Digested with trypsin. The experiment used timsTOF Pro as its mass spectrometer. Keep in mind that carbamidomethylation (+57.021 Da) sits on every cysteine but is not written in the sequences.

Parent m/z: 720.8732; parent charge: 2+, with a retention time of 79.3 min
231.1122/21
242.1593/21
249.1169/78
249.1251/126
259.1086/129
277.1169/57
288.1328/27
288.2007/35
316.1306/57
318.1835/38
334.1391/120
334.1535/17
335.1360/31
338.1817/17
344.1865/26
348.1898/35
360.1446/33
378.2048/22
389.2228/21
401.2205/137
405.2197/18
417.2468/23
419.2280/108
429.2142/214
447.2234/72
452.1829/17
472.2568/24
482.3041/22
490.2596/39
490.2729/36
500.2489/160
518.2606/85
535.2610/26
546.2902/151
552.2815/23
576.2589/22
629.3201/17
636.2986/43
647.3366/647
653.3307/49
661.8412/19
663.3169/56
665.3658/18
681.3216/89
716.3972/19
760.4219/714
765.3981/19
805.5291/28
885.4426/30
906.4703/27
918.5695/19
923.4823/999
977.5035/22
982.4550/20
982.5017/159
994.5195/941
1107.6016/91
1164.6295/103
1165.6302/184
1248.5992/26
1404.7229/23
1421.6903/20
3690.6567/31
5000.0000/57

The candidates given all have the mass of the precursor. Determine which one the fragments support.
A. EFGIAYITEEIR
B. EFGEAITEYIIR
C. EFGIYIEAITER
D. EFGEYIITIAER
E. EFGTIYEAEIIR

EFGIAYITEEIR, candidate A.

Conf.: confident
Peak labels:
  923.4823 y7
  994.5195 y8
  760.4219 y6
  647.3366 y5
  429.2142 b4-18
  500.2489 b5-18
  546.2902 y4
  259.1086 b2-18
  249.1251 a2
  334.1391 b3
  419.2280 a4
  1164.6295 y10
  1107.6016 y9
  681.3216 b6
  518.2606 b5
  447.2234 b4
  277.1169 b2
  316.1306 b3-18
  663.3169 b6-18
  653.3307 a6
  318.1835 int FGI
  348.1898 int IAY
  288.2007 y2
  906.4703 y7-17
  1248.5992 b11-18
  417.2468 y3
  378.2048 int YIT
  977.5035 y8-17
  629.3201 y5-18